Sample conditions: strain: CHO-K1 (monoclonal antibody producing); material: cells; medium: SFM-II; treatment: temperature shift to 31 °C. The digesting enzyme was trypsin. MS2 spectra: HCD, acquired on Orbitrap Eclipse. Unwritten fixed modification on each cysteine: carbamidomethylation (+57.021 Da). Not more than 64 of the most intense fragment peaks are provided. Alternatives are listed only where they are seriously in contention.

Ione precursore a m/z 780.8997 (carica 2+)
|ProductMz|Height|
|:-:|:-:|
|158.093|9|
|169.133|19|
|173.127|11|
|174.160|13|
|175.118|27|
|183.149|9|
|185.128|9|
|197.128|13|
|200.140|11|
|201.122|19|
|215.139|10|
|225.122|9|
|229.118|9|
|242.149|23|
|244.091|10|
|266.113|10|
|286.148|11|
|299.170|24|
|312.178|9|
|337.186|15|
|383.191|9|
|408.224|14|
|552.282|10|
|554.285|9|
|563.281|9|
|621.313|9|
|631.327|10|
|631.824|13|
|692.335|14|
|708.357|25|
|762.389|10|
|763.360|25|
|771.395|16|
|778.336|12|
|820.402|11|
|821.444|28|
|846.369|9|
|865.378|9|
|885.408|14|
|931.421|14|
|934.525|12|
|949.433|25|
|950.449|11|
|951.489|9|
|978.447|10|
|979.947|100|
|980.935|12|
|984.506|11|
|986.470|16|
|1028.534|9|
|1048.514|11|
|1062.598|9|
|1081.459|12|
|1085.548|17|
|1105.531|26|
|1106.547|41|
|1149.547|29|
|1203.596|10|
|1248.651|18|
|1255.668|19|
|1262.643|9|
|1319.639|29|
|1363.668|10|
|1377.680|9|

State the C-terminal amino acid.
R (arginine).

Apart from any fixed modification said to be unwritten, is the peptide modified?
Yes, it has oxidation on M13.

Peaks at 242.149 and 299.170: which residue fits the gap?
Spacing 57.021 -> glycine (G), residue mass 57.021.

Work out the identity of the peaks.
- 158.093: y1-NH3
- 175.118: y1
- 225.122: b2-NH3
- 242.149: b2
- 299.170: b3
- 621.313: y5
- 631.824: y11++
- 692.335: y6
- 820.402: y7
- 931.421: y8-H2O
- 949.433: y8
- 984.506: y9-CH4SO
- 1048.514: y9
- 1085.548: y10-CH4SO
- 1149.547: y10
- 1262.643: y11
- 1319.639: y12

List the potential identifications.
IQGLTVEQAEAVM[+15.9949]R
Assignment confidence: 99%

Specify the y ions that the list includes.
y1, y5, y6, y7, y8, y9, y10, y11 and y12.

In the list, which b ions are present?
b2 and b3.

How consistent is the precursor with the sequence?
Theory gives m/z 780.9061; the error is then -8.3 ppm.